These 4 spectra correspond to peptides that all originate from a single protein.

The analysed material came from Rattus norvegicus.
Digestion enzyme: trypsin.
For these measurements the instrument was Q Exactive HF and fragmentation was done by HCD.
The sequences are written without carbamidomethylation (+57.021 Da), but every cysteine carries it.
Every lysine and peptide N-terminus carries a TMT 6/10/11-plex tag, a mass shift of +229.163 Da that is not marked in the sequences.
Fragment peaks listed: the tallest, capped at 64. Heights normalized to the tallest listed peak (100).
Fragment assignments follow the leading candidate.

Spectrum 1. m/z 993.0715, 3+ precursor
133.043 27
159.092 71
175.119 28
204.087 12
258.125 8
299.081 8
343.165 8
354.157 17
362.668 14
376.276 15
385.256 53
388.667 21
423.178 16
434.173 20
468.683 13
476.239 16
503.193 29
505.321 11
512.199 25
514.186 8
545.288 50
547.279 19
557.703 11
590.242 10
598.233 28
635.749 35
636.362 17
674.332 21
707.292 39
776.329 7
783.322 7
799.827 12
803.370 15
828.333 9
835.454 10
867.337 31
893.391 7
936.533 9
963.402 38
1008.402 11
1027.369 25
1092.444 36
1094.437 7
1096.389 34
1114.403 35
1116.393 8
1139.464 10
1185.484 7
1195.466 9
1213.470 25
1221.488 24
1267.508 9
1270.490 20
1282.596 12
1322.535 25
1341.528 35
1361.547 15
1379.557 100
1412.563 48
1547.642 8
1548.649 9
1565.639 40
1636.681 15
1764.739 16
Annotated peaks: y1+ +R at 175.119, y3+ +PL at 385.256, y4+ +C at 545.288, y5+ +E at 674.332, y6+ +E at 803.370, y7+ +C at 963.402, y8+ +E at 1092.444, y9+ +E at 1221.488, y10+ +T at 1322.535, y11+ +G at 1379.557, y12+ +W at 1565.639, y12++ at 783.322, y13+ +A at 1636.681, y15+ +GA at 1764.739, b2+ +MD at 476.239, b3+ +A at 547.279, b5+ +CC at 867.337, b6+ +C at 1027.369, b7+ +S at 1114.403, b8+ +V at 1213.470, b9+ +G at 1270.490, b10+ +A at 1341.528, b11+ +A at 1412.563, y11-H2O+ at 1361.547, y12-H2O+ at 1547.642, b7-H2O+ at 1096.389, b8-H2O+ at 1195.466, internal AW at 258.125, immonium C(cam) at 133.043, immonium W at 159.092, y12-H2O+ 13C at 1548.649
Proposed sequence: MDACCCSVGAAWGTEECEECPLR
Certainty: confident, 99%
Next best: none close

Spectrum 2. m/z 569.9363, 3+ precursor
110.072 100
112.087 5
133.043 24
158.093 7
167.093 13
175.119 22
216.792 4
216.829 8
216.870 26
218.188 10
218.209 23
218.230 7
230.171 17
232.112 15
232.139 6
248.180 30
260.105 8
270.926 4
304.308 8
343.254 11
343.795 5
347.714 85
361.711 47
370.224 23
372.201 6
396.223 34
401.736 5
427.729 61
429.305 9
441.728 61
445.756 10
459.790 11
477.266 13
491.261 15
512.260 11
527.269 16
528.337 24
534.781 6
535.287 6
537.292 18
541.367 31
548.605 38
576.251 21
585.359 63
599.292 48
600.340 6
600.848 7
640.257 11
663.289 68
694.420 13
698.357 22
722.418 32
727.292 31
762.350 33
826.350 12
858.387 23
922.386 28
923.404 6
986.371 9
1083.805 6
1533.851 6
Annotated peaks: y1+ +R at 175.119, y2+ +G at 232.139, y6+ at 640.257, y7+ +S at 727.292, y8+ +V at 826.350, y9+ +C at 986.371, b1+ +I at 343.254, b3+ +GQ at 528.337, b4+ +G at 585.359, b5+ +H at 722.418, b5++ at 361.711, b6++ +C at 441.728, b7++ +V at 491.261, b8++ +S at 534.781, y1-NH3+ at 158.093, y4-CH4SO+ at 372.201, y7-CH4SO+ at 663.289, y9-CH4SO+ at 922.386, a5+ at 694.420, prec-CH4SO+++ at 548.605, immonium H at 110.072, immonium R-NH3 at 112.087, immonium C(cam) at 133.043, whole tag at 230.171, b8++ 13C at 535.287
Proposed sequence: IGQGHCVSGM[Oxidation]GM[Oxidation]GR
Certainty: confident, 99%
Next best: none close

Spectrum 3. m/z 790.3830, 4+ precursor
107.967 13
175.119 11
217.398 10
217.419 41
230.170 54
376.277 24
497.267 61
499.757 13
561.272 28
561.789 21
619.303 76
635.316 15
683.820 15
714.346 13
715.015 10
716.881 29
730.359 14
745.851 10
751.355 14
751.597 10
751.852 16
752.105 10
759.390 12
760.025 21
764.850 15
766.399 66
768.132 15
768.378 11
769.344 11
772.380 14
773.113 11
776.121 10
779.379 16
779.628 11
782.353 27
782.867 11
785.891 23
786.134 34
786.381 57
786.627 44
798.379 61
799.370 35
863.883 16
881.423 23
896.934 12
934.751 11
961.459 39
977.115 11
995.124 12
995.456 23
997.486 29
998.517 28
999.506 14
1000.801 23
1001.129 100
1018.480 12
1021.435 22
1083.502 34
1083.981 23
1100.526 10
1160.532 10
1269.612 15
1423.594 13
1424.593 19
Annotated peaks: y1+ +K at 376.277, y4+ +CTE at 766.399, y5+ +D at 881.423, y6+ +H at 1018.480, y8++ +GK at 716.881, y11++ +CAE at 896.934, y12++ +E at 961.459, y14++ +ED at 1083.502, b4++ at 497.267, b5++ +E at 561.789, b6++ +D at 619.303, b7++ +E at 683.820, b9++ +CA at 799.370, b10++ +E at 863.883, b12+++ +GK at 714.346, b13+++ +H at 760.025, b14+++ +D at 798.379, prec-H2O++++ at 785.891, prec-NH3++++ at 786.134, whole tag at 230.170, prec-NH3++++ 13C at 786.381, prec-NH3++++ 13C2 at 786.627
Proposed sequence: MCKDEDECAEGKHDCTEK
Certainty: confident, 99%
Next best: none close

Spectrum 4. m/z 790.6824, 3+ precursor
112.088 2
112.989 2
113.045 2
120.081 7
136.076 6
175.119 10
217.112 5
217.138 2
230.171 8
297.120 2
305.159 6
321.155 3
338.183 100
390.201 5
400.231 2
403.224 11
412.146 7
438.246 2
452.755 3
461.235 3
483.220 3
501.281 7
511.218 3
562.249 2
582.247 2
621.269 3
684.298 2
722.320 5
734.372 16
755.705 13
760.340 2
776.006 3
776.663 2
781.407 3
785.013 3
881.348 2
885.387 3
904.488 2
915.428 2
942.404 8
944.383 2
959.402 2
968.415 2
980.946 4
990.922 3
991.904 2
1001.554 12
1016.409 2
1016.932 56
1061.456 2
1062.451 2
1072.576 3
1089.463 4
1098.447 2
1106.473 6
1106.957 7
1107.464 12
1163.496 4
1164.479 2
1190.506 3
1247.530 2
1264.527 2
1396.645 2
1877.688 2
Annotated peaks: y1+ +R at 175.119, y2+ +Y at 338.183, y4++ +RD at 305.159, y8++ at 562.249, y16++ at 990.922, b1+ +C at 390.201, b2+ +A at 461.235, b3+ +C at 621.269, b4+ +T at 722.320, b5+ +Y at 885.387, b6+ +G at 942.404, b7+ +F at 1089.463, b8+ +T at 1190.506, b9+ +G at 1247.530, b14++ at 959.402, b15++ +D at 1016.932, b16++ +Y at 1098.447, y2-NH3+ at 321.155, y6-NH3+ at 881.348, y8-NH3+ at 1106.473, y9-NH3+ at 1163.496, y9-NH3++ at 582.247, y10-NH3+ at 1264.527, prec-NH3+++ at 785.013, immonium R-NH3 at 112.088, immonium F at 120.081, immonium Y at 136.076, whole tag at 230.171
Proposed sequence: CACTYGFTGPQCERDYR
Certainty: confident, 99%
Next best: none close

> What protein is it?
Fibrillin-1 (Fbn1, A6HPX0).